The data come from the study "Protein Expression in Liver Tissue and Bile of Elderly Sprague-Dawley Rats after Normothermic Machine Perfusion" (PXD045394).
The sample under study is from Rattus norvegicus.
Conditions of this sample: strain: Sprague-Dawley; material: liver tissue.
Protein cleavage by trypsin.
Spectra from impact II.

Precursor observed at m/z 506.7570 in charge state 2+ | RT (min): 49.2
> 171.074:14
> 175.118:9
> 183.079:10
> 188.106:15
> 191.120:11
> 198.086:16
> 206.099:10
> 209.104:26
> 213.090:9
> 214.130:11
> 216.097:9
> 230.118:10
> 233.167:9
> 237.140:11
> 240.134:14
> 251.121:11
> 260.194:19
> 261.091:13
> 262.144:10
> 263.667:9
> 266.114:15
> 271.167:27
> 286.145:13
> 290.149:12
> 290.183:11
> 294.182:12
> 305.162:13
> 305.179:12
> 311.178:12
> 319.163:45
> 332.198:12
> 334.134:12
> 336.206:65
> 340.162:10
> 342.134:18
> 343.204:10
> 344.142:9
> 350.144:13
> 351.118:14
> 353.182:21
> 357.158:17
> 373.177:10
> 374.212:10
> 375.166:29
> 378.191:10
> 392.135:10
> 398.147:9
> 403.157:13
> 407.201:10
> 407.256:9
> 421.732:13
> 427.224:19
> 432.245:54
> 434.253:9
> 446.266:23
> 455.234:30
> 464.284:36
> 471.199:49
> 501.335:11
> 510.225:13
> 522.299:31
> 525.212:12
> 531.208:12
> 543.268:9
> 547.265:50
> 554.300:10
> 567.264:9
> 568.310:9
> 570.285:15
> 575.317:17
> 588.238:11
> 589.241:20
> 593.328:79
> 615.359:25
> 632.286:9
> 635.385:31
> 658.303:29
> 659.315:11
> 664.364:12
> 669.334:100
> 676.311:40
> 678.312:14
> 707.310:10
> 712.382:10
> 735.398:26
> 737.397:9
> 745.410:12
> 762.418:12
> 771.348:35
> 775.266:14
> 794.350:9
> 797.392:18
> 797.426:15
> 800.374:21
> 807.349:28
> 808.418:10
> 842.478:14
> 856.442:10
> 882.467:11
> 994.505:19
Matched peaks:
  260.194 y2
  464.284 y4
  593.328 y5
  797.426 y7
  216.097 b2
  575.317 y5-H2O
  198.086 b2-H2O
  403.157 b4-NH3
  588.238 b6-H2O
  188.106 a2
Best hit: QSGFEGFIK (tentative, 60%)
Precursor neutral mass: 1011.499 Da